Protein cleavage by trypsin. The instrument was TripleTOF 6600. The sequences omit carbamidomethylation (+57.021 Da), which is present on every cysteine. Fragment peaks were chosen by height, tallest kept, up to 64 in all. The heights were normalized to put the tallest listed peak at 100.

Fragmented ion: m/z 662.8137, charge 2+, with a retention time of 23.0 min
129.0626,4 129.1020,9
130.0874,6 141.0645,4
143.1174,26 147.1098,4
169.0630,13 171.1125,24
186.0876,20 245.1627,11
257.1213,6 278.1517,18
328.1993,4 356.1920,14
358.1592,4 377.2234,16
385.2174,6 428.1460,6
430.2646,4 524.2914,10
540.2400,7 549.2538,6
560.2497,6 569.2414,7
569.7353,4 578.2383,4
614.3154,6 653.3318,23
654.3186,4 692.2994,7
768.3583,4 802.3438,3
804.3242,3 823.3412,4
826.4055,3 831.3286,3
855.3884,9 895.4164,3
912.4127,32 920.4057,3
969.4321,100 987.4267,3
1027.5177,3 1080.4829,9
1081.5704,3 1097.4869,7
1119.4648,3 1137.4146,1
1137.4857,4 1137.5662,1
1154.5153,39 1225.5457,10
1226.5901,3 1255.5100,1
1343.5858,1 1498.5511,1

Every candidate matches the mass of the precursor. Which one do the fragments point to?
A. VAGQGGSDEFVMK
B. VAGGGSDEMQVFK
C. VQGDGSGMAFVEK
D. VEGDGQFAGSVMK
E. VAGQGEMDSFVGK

Answer: A

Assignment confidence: 99%
Ions assigned: 129.1020 -> y1-H2O, 130.0874 -> y1-NH3, 143.1174 -> a2, 171.1125 -> b2, 186.0876 -> internal-GQ, 278.1517 -> y2, 328.1993 -> a4, 356.1920 -> b4, 377.2234 -> y3, 524.2914 -> y4, 540.2400 -> b7-NH3, 549.2538 -> y10 2+, 569.2414 -> y11-NH3 2+, 653.3318 -> y5, 768.3583 -> y6, 855.3884 -> y7, 912.4127 -> y8, 969.4321 -> y9, 1097.4869 -> y10, 1137.4857 -> y11-NH3, 1154.5153 -> y11, 1225.5457 -> y12